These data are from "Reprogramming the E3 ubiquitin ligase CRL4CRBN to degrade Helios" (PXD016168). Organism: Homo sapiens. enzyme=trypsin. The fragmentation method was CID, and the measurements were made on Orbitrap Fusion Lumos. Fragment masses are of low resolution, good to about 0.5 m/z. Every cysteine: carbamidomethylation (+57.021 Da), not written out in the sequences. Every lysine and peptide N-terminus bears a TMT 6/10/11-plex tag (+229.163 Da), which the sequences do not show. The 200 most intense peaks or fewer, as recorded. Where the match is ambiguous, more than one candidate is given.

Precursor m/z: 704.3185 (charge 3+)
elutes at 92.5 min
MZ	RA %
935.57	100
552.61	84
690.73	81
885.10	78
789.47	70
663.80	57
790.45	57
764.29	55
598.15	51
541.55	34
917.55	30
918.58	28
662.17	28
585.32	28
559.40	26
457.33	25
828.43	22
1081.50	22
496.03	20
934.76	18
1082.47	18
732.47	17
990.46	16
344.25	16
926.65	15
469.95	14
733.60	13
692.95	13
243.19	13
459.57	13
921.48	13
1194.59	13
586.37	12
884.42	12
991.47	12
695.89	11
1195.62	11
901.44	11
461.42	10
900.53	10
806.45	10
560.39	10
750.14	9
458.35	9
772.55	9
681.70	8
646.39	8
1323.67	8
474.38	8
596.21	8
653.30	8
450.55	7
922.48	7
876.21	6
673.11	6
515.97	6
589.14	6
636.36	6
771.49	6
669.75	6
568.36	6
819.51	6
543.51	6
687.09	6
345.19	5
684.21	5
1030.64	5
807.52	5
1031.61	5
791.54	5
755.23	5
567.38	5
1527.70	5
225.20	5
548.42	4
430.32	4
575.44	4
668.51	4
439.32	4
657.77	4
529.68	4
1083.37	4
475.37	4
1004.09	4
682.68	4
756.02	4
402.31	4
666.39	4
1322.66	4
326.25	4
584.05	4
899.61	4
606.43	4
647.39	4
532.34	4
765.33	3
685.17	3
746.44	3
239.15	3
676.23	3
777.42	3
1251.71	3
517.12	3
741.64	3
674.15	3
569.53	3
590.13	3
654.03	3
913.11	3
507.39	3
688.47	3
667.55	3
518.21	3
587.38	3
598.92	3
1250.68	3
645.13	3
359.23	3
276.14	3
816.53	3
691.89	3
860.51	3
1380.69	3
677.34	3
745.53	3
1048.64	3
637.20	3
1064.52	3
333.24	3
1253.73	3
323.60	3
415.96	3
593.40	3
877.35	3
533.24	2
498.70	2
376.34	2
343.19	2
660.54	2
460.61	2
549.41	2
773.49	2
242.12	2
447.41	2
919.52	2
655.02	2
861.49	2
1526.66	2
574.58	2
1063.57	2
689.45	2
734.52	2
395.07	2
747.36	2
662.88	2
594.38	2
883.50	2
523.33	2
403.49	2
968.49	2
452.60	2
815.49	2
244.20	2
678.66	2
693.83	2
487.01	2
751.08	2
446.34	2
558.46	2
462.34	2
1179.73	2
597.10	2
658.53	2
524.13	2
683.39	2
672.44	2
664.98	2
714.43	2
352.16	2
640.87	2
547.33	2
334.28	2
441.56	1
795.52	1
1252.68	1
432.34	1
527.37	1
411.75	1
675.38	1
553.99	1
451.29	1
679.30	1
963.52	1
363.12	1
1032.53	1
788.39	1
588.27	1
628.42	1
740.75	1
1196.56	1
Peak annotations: y2 243.19 | y3 344.25 | y4 457.33 | y5 585.32 | y6 732.47 | y7 789.47 | y8 917.55 | y8 2+ 459.57 | y9 1030.64 | b1 359.23 | b2 430.32 | b3 559.40 | b4 646.39 | b5 806.45 | b6 921.48 | b6 2+ 461.42 | b7 1081.50 | b8 1194.59 | b8 2+ 598.15 | b9 1322.66 | b9 2+ 662.17 | b10 2+ 690.73 | b11 1526.66 | b11 2+ 764.29 | b13 2+ 884.42 | y2-H2O 225.20 | y3-H2O 326.25 | y4-H2O 439.32 | y5-H2O 567.38 | y5-NH3 568.36 | y7-H2O 771.49 | y8-NH3 900.53 | a2 402.31 | y4 isotope 458.35 | b3 isotope 560.39 | y5 isotope 586.37 | b4 isotope 647.39 | b5 isotope 807.52 | b6 isotope 922.48 | b7 isotope 1082.47 | b8 isotope 1195.62
Match: EAESCDCLQGFQLTHS
Certainty: 0.99
PTMs: only the fixed ones; Calculated monoisotopic mass: 2109.9298 Da; Explained intensity: 39%; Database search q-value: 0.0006; Measured neutral mass: 2109.934 Da; Residues the ladder does not order: H15-S16